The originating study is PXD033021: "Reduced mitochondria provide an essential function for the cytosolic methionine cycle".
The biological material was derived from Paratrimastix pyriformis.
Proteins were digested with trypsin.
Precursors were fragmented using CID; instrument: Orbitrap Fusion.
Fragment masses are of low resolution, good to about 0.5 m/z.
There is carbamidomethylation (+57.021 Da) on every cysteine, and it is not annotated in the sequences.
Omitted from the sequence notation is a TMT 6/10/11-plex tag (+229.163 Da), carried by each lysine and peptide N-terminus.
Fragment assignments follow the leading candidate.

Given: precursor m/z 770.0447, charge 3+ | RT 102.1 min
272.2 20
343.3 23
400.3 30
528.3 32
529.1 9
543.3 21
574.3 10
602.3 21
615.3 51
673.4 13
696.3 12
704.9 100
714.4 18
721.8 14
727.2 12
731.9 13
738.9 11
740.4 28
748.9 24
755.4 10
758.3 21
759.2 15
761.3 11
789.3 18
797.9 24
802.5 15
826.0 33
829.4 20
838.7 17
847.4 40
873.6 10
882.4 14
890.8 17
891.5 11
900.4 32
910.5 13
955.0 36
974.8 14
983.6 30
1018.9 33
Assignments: 272.2 -> y2 +PR, 400.3 -> y4 +GA, 528.3 -> y6 +GA, 615.3 -> y7 +S, 714.4 -> y8 +V, 829.4 -> y9 +D, 900.4 -> y10 +A, 543.3 -> b3 +ISI, 873.6 -> b6 +SEN, 704.9 -> b10++, 740.4 -> b11++ +A, 797.9 -> b12++ +D, 847.4 -> b13++ +V, 890.8 -> b14++ +S, 955.0 -> b16++ +GA, 1018.9 -> b18++ +GA, 838.7 -> b13-H2O++, 910.5 -> b15-H2O++, 343.3 -> b1 or y3, 983.6 -> y19++ or b17++
Top candidate: ISISENNCNFADVSGAGAPR
Match confidence: almost certain, 99%
Formula: C93[13C]4H155N28[15N]O34S; Calculated monoisotopic mass: 2307.1116 Da; Precursor mass error: +0.3 ppm; Protein: Thiol protease aleurain (PAPYR_1118, A0ABQ8UUF0); Position in protein: 297-316; Species: Paratrimastix pyriformis; Order not fixed by the main ion series: I1-I3, S4-N6, N7-F10, G15-A16, G17-A18, P19-R20